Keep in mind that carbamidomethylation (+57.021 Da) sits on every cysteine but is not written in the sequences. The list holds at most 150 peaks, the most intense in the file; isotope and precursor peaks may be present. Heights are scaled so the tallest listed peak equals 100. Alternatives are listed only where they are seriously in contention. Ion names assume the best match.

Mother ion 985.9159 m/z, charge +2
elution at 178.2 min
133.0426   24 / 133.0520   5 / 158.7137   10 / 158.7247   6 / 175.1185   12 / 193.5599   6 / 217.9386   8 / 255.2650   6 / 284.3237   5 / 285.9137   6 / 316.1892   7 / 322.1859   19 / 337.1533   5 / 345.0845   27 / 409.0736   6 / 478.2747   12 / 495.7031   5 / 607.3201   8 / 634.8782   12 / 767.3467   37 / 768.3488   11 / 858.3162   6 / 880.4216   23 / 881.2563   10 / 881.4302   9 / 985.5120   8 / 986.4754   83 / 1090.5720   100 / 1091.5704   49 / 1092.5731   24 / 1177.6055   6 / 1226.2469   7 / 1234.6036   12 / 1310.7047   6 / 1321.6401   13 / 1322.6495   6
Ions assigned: 175.1185 y1, 322.1859 y2, 478.2747 y4, 607.3201 y5, 767.3467 y6, 880.4216 y7, 1090.5720 y9, 1177.6055 y10, 1234.6036 y11, 1321.6401 y12, 881.2563 b9, 345.0845 b3-H2O, 133.0426 imm(C(cam)), 768.3488 y6 isotope, 881.4302 y7 isotope, 1091.5704 y9 isotope, 1092.5731 y9 2nd isotope, 1322.6495 y12 isotope
Best match: DSCN[Deamidated]GDSGSPLLCEGVFR [confident, 99%]
Modifications: deamidation on N4
Elemental formula: C79H123N23O32S2
Calculated mass: 1969.8146 Da
Mass error: +1.3 ppm
Share of listed intensity explained: 67%
From protein: Granzyme A (GZMA, P12544)
Position in protein: 206-223
Species: Homo sapiens
Neutral mass: 1969.817 Da

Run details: Organism: Homo sapiens. The peptides come from proteins digested with trypsin. The peptide ions were fragmented by HCD.